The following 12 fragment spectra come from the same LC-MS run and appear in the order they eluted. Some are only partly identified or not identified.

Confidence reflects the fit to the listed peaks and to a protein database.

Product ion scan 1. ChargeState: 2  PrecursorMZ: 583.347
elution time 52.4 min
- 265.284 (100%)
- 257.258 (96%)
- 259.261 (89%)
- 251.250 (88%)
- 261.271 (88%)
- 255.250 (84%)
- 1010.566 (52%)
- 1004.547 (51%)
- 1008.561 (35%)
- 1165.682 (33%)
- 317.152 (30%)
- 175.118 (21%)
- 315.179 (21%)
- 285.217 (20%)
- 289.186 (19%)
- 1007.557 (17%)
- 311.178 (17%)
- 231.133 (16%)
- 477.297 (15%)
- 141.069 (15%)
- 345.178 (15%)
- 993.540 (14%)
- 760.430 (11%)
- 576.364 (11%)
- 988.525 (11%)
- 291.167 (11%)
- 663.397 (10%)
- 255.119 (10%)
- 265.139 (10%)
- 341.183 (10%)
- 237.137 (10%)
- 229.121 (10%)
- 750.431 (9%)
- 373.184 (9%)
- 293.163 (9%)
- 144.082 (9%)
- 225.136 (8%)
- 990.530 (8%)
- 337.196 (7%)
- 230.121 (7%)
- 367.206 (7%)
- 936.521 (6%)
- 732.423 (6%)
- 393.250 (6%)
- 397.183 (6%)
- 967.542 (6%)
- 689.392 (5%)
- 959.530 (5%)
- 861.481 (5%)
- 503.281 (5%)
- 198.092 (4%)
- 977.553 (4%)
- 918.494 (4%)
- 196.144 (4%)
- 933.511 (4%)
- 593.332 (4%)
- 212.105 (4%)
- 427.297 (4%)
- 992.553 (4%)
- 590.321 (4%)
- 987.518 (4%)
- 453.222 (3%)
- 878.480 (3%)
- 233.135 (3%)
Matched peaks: 175.118 -> y1 +R, 590.321 -> y5, 689.392 -> y6 +V, 760.430 -> y7 +A, 477.297 -> b2 +[+304.2071]-TA, 576.364 -> b3 +V, 663.397 -> b4 +S, 750.431 -> b5 +S, 878.480 -> b6 +Q, 732.423 -> b5-H2O, 1165.682 -> prec
Interpretation: [+304.2071]-TAVSSQLR, 0.90
Modified residues: a TMTpro tag on the N-terminus | Chemical formula: C43[13C]7H89N13[15N]2O16 | Order taken from the database: none

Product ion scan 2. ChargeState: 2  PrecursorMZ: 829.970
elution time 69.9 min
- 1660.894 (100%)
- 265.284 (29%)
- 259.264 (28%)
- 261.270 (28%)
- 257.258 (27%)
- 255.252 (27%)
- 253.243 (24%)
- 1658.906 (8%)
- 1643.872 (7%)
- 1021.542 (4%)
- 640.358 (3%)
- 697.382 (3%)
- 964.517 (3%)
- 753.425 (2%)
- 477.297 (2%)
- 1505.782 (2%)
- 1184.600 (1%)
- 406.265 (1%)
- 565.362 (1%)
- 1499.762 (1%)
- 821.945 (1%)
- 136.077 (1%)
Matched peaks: 136.077 -> immonium Y
Interpretation: [+304.2071]-VNYAAGQAEK[+304.2071], 0.60; else anything else, 0.40
Probably co-isolated: [+304.2071]-TAYGPNGMNK[+304.2071] [z=2] - 477.297 -> b2, 565.362 -> y2, 640.358 -> b3, 697.382 -> b4, 753.425 -> y4, 964.517 -> y6, 1021.542 -> y7, 1184.600 -> y8

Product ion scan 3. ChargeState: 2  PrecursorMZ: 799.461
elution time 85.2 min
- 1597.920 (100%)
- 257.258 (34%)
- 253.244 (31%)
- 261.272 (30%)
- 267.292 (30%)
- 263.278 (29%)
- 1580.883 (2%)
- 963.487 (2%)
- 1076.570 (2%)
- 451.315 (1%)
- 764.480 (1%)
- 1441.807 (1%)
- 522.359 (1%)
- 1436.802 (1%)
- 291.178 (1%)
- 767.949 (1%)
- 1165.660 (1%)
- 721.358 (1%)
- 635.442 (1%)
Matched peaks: 451.315 -> y1 +K[+304.2071], 522.359 -> y2 +A, 635.442 -> y3 +L, 764.480 -> y4 +E, 1165.660 -> y7 +QC[+57.0215]L, 721.358 -> b3 +[+304.2071]-QQC[+57.0215], 963.487 -> b5 +LE, 1076.570 -> b6 +L, 1597.920 -> prec
Interpretation: [+304.2071]-QQC[+57.0215]LELAK[+304.2071], 0.90
Modified residues: a TMTpro tag on the N-terminus, carbamidomethylation on C3 and a TMTpro tag on K8 | Chemical formula: C57[13C]14H122N14[15N]4O20S | Order taken from the database: Q2-C3

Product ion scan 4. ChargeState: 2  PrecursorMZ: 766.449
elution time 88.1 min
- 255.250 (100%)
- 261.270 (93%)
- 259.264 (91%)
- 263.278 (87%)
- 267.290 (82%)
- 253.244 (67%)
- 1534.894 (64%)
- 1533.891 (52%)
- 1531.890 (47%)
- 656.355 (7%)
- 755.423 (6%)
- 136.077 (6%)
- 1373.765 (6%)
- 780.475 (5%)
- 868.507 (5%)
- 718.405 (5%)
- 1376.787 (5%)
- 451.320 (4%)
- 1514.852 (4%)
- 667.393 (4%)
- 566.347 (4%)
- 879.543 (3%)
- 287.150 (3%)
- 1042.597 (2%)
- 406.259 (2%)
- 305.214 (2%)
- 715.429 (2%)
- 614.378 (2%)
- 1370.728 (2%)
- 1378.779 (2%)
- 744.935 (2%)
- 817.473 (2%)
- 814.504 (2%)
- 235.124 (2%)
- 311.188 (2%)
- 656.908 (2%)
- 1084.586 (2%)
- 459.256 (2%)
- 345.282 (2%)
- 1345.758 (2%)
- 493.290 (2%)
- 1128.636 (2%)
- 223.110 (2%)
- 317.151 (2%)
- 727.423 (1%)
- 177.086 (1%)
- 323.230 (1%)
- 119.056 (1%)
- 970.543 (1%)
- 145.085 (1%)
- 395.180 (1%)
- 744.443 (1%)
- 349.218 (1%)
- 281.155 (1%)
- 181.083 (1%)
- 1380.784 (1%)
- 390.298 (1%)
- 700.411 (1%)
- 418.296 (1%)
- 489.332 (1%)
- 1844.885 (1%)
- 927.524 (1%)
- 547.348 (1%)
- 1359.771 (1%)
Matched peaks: 451.320 -> y1 +K[+304.2071], 614.378 -> y2 +Y, 715.429 -> y3 +T, 814.504 -> y4 +V, 418.296 -> b1 +[+304.2071]-L, 489.332 -> b2 +A, 718.405 -> b4 +ND, 817.473 -> b5 +V, 390.298 -> a1, 1531.890 -> prec, 136.077 -> immonium Y, 305.214 -> tag ion
Interpretation: [+304.2071]-LANDVTYK[+304.2071], 0.90
Modified residues: a TMTpro tag on the N-terminus and a TMTpro tag on K8 | Chemical formula: C57[13C]14H116N12[15N]4O20 | Order taken from the database: N3-D4

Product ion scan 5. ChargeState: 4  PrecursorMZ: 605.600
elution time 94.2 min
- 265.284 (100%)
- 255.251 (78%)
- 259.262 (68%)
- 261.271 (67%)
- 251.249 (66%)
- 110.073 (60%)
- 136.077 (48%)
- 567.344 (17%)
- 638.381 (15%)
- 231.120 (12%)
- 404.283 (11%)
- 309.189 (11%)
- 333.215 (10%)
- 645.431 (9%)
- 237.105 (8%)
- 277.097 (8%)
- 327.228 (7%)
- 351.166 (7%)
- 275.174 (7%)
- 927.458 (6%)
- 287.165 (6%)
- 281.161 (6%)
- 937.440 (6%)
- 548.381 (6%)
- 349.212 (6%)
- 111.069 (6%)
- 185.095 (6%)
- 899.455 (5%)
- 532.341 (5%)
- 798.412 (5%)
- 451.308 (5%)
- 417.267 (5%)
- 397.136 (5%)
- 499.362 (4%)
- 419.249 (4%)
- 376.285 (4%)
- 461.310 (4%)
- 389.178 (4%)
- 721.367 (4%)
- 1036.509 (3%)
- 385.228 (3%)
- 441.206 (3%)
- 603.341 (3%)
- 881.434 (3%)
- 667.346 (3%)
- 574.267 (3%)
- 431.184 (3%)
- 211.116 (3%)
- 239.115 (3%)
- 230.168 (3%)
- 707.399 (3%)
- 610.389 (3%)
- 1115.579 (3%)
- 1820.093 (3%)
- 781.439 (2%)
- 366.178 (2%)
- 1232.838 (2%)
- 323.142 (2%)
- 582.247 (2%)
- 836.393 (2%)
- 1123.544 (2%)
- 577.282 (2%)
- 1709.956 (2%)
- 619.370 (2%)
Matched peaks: 548.381 -> y4²⁺, 1232.838 -> y5 +H, 667.346 -> b3 +[+304.2071]-M[+15.9949]TN, 603.341 -> b3-CH4SO, 881.434 -> b5-CH4SO, 110.073 -> immonium H, 136.077 -> immonium Y
Interpretation: [+304.2071]-M[+15.9949]TNYDIEHVIK[+304.2071]K[+304.2071], 0.90
Modified residues: a TMTpro tag on the N-terminus, oxidation on M1, a TMTpro tag on K11 and a TMTpro tag on K12 | Chemical formula: C90[13C]21H182N20[15N]6O30S | Order taken from the database: M1-N3, Y4-E7, V9-K12

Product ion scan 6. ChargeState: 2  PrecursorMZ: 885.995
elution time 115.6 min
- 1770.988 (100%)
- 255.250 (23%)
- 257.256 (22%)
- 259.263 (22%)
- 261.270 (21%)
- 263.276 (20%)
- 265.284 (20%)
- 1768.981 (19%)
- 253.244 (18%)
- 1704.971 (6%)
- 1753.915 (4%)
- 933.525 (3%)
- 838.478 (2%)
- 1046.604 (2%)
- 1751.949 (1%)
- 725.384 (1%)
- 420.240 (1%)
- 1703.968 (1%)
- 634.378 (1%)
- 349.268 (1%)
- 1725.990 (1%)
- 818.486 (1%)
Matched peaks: 725.384 -> y4, 838.478 -> y5 +L, 420.240 -> b1 +[+304.2071]-D, 634.378 -> b3 +IT, 818.486 -> b5 +AL, 933.525 -> b6 +D, 1046.604 -> b7 +L, 1770.988 -> prec
Interpretation: [+304.2071]-DITALDLGC[+57.0215]GK[+304.2071], 0.90
Modified residues: a TMTpro tag on the N-terminus, carbamidomethylation on C9 and a TMTpro tag on K11 | Chemical formula: C64[13C]14H133N15[15N]4O24S | Order taken from the database: I2-T3, A4-L5, G8-K11

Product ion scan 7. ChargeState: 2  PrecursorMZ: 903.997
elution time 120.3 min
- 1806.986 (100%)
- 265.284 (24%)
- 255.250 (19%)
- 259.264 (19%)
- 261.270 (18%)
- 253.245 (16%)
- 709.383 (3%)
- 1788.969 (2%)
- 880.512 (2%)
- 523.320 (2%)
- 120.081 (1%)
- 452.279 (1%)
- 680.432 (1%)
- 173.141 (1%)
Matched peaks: 680.432 -> y4, 880.512 -> y6 +AE, 452.279 -> b1 +[+304.2071]-F, 523.320 -> b2 +A, 709.383 -> b4 +AD, 1806.986 -> prec, 120.081 -> immonium F
Interpretation: [+304.2071]-FAADFAAEAASK[+304.2071], 0.90
Modified residues: a TMTpro tag on the N-terminus and a TMTpro tag on K12 | Chemical formula: C70[13C]14H129N15[15N]4O24 | Order taken from the database: A3-D4, F5-A6, A7-E8, A9-K12

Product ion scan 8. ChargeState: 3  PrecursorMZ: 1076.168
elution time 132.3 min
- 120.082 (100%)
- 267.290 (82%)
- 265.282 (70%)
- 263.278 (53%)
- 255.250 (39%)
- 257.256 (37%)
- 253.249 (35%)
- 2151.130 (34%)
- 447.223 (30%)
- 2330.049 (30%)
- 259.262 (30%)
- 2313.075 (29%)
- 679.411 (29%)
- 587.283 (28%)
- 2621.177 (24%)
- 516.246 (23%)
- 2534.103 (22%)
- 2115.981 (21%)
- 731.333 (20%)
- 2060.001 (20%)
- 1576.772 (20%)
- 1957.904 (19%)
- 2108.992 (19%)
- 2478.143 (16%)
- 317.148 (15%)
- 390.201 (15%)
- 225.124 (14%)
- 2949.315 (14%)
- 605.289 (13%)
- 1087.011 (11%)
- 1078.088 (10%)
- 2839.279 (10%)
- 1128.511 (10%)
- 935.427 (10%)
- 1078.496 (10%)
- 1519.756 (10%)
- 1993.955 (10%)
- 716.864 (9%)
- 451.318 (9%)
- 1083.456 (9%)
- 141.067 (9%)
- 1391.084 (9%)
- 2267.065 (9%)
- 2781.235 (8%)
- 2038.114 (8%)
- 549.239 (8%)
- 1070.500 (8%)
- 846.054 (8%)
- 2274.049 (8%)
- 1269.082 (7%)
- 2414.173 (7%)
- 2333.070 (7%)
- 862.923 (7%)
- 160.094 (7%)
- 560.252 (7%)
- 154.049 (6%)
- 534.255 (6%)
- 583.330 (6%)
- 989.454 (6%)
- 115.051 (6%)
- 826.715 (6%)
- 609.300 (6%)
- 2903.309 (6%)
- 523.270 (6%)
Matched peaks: 451.318 -> y1 +K[+304.2071], 679.411 -> y3 +PM, 716.864 -> y10²⁺, 1519.756 -> y11 +S, 1576.772 -> y12 +G, 1957.904 -> y15 +SM[+15.9949]F, 2115.981 -> y17 +GT, 1087.011 -> y18²⁺ +G, 2274.049 -> y19 +T, 2478.143 -> y21 +FG, 390.201 -> b3 +[+42.0106]-SLF, 447.223 -> b4 +G, 534.255 -> b5 +S, 605.289 -> b6 +A, 2108.992 -> y18-CH4SO, 1078.496 -> y18-NH3²⁺, 1128.511 -> y19-H2O²⁺, 2267.065 -> y20-CH4SO, 2313.075 -> y20-H2O, 225.124 -> b2-H2O, 516.246 -> b5-H2O, 587.283 -> b6-H2O, 731.333 -> b8-H2O, 935.427 -> b10-H2O, 1070.500 -> prec-NH3³⁺, 317.148 -> internal TGGT, 120.082 -> immonium F
Interpretation: [+42.0106]-SLFGSASGFGTGGTSM[+15.9949]FGSTATDNHNPMK[+304.2071], 0.99
Modified residues: acetylation on the N-terminus, oxidation on M16 and a TMTpro tag on K29 | Chemical formula: C131[13C]7H209N35[15N]2O48S2 | Order taken from the database: S1-F3, S7-G8, F9-G10, G13-T14, S15-F17, T20-N26, P27-M28

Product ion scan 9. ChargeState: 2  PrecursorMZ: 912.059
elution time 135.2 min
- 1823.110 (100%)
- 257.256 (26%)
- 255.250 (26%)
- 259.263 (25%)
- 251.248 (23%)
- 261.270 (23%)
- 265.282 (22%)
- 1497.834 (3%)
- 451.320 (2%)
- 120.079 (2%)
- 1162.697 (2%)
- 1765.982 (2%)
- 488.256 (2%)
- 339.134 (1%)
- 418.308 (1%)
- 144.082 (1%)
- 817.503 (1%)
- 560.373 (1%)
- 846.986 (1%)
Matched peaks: 451.320 -> y1 +K[+304.2071], 1162.697 -> y8, 560.373 -> b3 +[+304.2071]-IAA, 817.503 -> b6 +TGV, 1823.110 -> prec
Interpretation: [+304.2071]-IAATGVVLDLDK[+304.2071], 0.90
Modified residues: a TMTpro tag on the N-terminus and a TMTpro tag on K12 | Chemical formula: C70[13C]14H145N15[15N]4O24 | Order taken from the database: I1-A3, G5-V6, V7-D11

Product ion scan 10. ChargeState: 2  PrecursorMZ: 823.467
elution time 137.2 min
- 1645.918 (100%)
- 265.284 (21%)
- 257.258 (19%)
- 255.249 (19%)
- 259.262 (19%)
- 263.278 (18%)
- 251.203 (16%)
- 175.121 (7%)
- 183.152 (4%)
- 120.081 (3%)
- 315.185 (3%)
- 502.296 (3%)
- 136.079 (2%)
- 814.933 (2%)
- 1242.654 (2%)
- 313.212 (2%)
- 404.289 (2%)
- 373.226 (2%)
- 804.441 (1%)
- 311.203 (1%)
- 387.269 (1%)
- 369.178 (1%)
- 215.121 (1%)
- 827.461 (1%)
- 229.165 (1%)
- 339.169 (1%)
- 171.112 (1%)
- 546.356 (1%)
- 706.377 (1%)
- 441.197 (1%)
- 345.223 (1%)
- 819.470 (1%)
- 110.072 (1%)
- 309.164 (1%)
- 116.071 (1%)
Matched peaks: 175.121 -> y1 +R, 387.269 -> y3 +VL, 502.296 -> y4 +D, 827.461 -> y7 +PID, 1242.654 -> y11, 404.289 -> b1 +[+304.2071]-V, 546.356 -> b3 +AA, 706.377 -> b4 +C[+57.0215], 819.470 -> b5 +L, 1645.918 -> prec
Interpretation: [+304.2071]-VAAC[+57.0215]LPIDDVLR, 0.90
Modified residues: a TMTpro tag on the N-terminus and carbamidomethylation on C4 | Chemical formula: C66[13C]7H125N17[15N]2O21S | Order taken from the database: P6-D8, V10-L11

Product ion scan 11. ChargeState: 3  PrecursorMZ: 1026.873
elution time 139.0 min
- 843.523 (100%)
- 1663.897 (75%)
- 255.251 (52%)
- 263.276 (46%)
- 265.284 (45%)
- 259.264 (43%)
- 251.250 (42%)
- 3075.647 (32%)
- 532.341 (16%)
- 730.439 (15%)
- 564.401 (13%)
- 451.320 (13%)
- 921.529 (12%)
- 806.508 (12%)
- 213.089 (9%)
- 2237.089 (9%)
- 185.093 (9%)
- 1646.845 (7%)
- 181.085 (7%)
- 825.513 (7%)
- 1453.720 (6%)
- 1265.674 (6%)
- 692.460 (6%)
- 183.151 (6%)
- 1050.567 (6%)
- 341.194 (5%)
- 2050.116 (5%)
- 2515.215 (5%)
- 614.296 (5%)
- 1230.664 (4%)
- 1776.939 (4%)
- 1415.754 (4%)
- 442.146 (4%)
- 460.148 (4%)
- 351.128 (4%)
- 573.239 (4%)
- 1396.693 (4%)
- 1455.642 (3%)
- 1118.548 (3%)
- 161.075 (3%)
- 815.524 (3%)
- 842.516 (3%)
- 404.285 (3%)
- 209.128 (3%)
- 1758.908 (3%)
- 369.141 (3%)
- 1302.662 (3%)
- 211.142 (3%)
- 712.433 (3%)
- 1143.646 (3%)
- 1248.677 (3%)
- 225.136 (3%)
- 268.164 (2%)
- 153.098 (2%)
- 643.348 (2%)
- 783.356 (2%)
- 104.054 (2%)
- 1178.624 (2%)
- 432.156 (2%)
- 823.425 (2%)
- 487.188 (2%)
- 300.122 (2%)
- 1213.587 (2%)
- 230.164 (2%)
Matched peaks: 451.320 -> y1 +K[+304.2071], 564.401 -> y2 +L, 692.460 -> y3 +Q, 806.508 -> y4 +N, 921.529 -> y5 +D, 1050.567 -> y6 +E, 1178.624 -> y7 +Q, 1265.674 -> y8 +S, 1396.693 -> y9 +M, 1453.720 -> y10 +G, 1776.939 -> y13 +LPL, 1118.548 -> y17²⁺, 404.285 -> b1 +[+304.2071]-V, 532.341 -> b3 +GA, 730.439 -> b5 +PT, 843.523 -> b6 +I, 1302.662 -> b10, 1415.754 -> b11 +L, 2515.215 -> b21, 1646.845 -> y12-NH3, 823.425 -> y12-H2O²⁺, 1758.908 -> y13-H2O, 712.433 -> b5-H2O, 825.513 -> b6-H2O, 815.524 -> a6, 211.142 -> internal IP, 268.164 -> internal PLG, 460.148 -> internal PDSC[+57.0215], 614.296 -> internal PLGMSQ, 104.054 -> immonium M
Interpretation: [+304.2071]-VGAPTIPDSC[+57.0215]LPLGMSQEDNQLK[+304.2071], 0.99
Modified residues: a TMTpro tag on the N-terminus, carbamidomethylation on C10 and a TMTpro tag on K23 | Chemical formula: C120[13C]14H222N30[15N]4O43S2 | Order taken from the database: G2-A3, P4-T5, P7-C10, P12-L13

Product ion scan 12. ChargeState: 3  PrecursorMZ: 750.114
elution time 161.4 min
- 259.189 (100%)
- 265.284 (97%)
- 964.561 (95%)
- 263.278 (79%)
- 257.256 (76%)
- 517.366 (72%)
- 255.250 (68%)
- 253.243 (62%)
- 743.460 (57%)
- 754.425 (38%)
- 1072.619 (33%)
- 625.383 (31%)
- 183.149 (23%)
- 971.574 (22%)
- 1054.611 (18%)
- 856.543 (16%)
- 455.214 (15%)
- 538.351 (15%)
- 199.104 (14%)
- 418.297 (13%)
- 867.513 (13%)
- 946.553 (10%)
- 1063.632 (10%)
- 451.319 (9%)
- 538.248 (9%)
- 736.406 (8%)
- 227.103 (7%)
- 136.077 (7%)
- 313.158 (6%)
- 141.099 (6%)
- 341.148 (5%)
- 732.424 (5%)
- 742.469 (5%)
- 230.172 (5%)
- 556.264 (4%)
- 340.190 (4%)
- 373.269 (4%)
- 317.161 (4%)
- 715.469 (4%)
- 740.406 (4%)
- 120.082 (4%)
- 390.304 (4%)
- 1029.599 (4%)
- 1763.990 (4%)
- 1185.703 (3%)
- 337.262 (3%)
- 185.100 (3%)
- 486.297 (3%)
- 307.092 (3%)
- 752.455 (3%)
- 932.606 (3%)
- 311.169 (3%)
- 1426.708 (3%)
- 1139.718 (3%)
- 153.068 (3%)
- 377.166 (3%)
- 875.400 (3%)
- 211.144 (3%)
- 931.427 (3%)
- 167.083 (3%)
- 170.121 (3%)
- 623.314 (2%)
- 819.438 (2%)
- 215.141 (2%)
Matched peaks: 451.319 -> y1 +K[+304.2071], 538.351 -> y2 +S, 625.383 -> y3 +S, 754.425 -> y4 +E, 867.513 -> y5 +L, 964.561 -> y6 +P, 1063.632 -> y7 +V, 418.297 -> b1 +[+304.2071]-L, 517.366 -> b2 +V, 743.460 -> b4 +PE, 856.543 -> b5 +L, 971.574 -> b6 +D, 1072.619 -> b7 +T, 1185.703 -> b8 +I, 946.553 -> y6-H2O, 1054.611 -> b7-H2O, 390.304 -> a1, 715.469 -> a4, 183.149 -> internal PL-CO, 211.144 -> internal PL, 227.103 -> internal PE, 455.214 -> internal PELD, 556.264 -> internal PELDT
Interpretation: [+304.2071]-LVPELDTIVPLESSK[+304.2071], 0.99
Modified residues: a TMTpro tag on the N-terminus and a TMTpro tag on K15 | Chemical formula: C90[13C]14H176N18[15N]4O31 | Order taken from the database: P3-E4

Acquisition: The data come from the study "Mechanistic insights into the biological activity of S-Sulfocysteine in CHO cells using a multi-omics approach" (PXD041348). The sample under study is from Cricetulus griseus. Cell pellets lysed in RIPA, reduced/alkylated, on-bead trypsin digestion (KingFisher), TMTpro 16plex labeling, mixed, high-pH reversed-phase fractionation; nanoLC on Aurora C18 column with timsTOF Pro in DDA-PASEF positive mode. Recorded for this sample: run type: fraction series; strain: CHO-K1 GS; material: cells; extract: tryptic peptides, high pH reversed-phase fraction; fraction: fraction 3. Proteins were digested with trypsin. Instrument used: timsTOF Pro.